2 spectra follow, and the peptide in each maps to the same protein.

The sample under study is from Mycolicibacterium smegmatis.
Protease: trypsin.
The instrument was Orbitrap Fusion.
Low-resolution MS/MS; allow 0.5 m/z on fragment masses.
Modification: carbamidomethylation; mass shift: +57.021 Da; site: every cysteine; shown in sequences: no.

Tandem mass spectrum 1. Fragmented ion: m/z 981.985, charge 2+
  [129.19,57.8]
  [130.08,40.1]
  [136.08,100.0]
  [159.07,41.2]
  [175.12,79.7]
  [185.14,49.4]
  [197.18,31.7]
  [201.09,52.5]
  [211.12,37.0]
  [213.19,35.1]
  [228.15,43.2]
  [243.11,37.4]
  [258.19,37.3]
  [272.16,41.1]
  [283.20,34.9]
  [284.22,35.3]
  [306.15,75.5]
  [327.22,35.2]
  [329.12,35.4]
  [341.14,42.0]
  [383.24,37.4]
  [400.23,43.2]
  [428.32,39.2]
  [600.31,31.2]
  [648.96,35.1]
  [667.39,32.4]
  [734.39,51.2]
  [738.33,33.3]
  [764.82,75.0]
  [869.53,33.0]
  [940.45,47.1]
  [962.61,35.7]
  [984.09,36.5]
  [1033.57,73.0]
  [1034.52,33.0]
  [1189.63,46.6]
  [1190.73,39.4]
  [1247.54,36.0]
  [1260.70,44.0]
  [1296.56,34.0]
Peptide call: VQGDVGM(ox)AGVAIDSILDMR
Conf.: 0.99
Interpreted peaks: 175.12 [y1], 306.15 [y2], 734.39 [y6], 962.61 [y8], 1033.57 [y9], 1189.63 [y11], 1260.70 [y12], 228.15 [b2], 400.23 [b4], 211.12 [b2-NH3], 1034.52 [y9 iso1], 1190.73 [y11 iso1]

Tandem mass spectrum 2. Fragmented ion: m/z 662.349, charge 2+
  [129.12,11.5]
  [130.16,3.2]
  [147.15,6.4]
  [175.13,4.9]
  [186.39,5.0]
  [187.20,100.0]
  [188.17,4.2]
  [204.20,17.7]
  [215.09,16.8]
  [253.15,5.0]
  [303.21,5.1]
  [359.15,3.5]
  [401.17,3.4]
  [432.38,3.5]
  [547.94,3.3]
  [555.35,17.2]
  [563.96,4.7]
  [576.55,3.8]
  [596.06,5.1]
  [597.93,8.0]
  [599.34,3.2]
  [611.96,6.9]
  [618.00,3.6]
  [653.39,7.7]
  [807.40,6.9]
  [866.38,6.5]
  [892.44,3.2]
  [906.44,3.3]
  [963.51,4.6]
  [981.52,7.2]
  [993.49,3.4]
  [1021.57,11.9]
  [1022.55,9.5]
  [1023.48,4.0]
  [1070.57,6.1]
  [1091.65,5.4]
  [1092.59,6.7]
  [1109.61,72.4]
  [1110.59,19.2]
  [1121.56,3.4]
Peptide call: TISGVYRDEVGK
Conf.: 0.99
Interpreted peaks: 147.15 [y1], 204.20 [y2], 303.21 [y3], 432.38 [y4], 866.38 [y7], 1022.55 [y9], 1109.61 [y10], 555.35 [y10^2+], 611.96 [y11^2+], 215.09 [b2], 359.15 [b4], 892.44 [b8], 1021.57 [b9], 129.12 [y1-H2O], 1091.65 [y10-H2O], 187.20 [a2], 993.49 [a9], 653.39 [prec-H2O^2+], 1023.48 [y9 iso1], 1110.59 [y10 iso1]

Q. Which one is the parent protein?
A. Probable methylmalonyl-CoA mutase large subunit (MSMEG_3159, A0QX36).

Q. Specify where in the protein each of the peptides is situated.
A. VQGDVGMAGVAIDSILDMR (149-167), TISGVYRDEVGK (585-596).

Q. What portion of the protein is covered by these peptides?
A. Covered: 31 of 751 residues = 4%.